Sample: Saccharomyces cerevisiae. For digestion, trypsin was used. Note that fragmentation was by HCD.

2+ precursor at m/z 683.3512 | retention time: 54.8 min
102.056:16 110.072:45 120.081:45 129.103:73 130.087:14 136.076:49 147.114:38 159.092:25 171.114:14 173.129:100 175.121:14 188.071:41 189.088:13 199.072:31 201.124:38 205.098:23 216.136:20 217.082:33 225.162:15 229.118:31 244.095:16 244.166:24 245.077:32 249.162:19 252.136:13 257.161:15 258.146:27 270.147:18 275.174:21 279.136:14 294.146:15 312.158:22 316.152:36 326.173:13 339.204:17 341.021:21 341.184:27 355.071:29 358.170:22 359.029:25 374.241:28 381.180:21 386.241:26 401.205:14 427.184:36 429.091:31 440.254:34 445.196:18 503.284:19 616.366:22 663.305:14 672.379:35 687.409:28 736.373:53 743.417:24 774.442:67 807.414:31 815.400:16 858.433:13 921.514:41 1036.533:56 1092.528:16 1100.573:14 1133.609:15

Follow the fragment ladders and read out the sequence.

A neutral mass of 1364.688 Da follows from the precursor at m/z 683.3512 with charge 2+.

In the y series, reading runs from the C-terminus and begins at water plus a proton (19.018):
y1 147.114: +128.096 = K
y2 275.174: +128.060 = Q
y3 374.241: +99.067 = V
y4 503.284: +129.043 = E
y5 616.366: +113.082 = L/I
y6 687.409: +71.043 = A
y7 774.442: +87.033 = S
y8 921.514: +147.072 = F
y9 1036.533: +115.019 = D
Remaining mass between the last y ion and MH+: 329.16 = a gap of unknown composition

b ladder from the N-terminus, baseline proton = 1.007:
b2 217.082: +216.075 = a gap that fits C + L/I, or D + T, or E + S (order open)
b4 445.196: +228.114 = a gap that fits D + L/I, or E + V (order open)

b 217.082 plus y 1036.533 differs from the neutral mass plus two protons by 113.09 = L/I

Together the steps give [216.075 Da]LDFSALEVQK, with each open stretch written as its mass. Read L as L or I.

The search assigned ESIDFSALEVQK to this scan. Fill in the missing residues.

216.075 = ES (calculated 216.075)
Its calculated mass is 1364.682 Da, and the precursor gives 1364.688.

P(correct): 0.99
What each peak is: 147.114: y1 +K | 275.174: y2 +Q | 374.241: y3 +V | 503.284: y4 +E | 616.366: y5 +L | 687.409: y6 +A | 774.442: y7 +S | 921.514: y8 +F | 1036.533: y9 +D | 217.082: b2 +ES | 445.196: b4 +ID | 129.103: y1-H2O | 130.087: y1-NH3 | 257.161: y2-H2O | 258.146: y2-NH3 | 199.072: b2-H2O | 312.158: b3-H2O | 427.184: b4-H2O | 102.056: a1 | 189.088: a2 | 316.152: int(SID) | 401.205: int(SALE) | 120.081: immonium F